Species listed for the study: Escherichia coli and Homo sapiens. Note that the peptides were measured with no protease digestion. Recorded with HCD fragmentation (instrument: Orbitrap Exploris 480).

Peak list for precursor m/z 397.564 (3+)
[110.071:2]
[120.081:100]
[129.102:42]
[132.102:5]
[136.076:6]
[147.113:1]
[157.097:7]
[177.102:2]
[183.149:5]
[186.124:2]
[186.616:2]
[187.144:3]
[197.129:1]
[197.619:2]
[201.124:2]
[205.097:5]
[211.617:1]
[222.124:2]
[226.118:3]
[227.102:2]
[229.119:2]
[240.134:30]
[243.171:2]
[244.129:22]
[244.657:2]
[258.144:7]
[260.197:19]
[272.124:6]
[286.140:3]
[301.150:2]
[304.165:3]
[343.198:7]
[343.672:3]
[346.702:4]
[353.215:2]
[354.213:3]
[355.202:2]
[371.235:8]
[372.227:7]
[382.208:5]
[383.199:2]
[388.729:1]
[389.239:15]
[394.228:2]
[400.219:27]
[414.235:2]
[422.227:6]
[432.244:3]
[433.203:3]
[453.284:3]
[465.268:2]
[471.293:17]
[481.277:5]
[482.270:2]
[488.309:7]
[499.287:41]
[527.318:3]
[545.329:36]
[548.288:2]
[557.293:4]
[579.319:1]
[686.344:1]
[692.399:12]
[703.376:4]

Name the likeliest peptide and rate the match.
KDGVVFGVEKL
Confidence: secure, 99%
Alternatives: n/a

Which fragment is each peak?
132.102 -> y(1)+; 260.197 -> y(2)+; 389.239 -> y(3)+; 488.309 -> y(4)+; 244.657 -> y(4)++; 545.329 -> y(5)+; 692.399 -> y(6)+; 346.702 -> y(6)++; 244.129 -> b(2)+; 301.150 -> b(3)+; 400.219 -> b(4)+; 499.287 -> b(5)+; 703.376 -> b(7)+; 243.171 -> y(2)-NH3+; 527.318 -> y(5)-H2O+; 226.118 -> b(2)-H2O+; 227.102 -> b(2)-NH3+; 382.208 -> b(4)-H2O+; 481.277 -> b(5)-H2O+; 686.344 -> b(7)-NH3+; 372.227 -> a(4)+; 471.293 -> a(5)+; 129.102 -> internal-GV-CO; 157.097 -> internal-GV; 177.102 -> internal-FG-CO; 201.124 -> internal-VE-CO; 205.097 -> internal-FG; 229.119 -> internal-VE; 240.134 -> internal-EK-H2O; 258.144 -> internal-EK; 272.124 -> internal-DGV; 286.140 -> internal-GVE; 304.165 -> internal-VFG; 414.235 -> internal-GVEK; 120.081 -> Imm-F

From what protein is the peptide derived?
Proteasome subunit alpha type-3 (PSMA3, P25788, Homo sapiens), residues 43 to 53.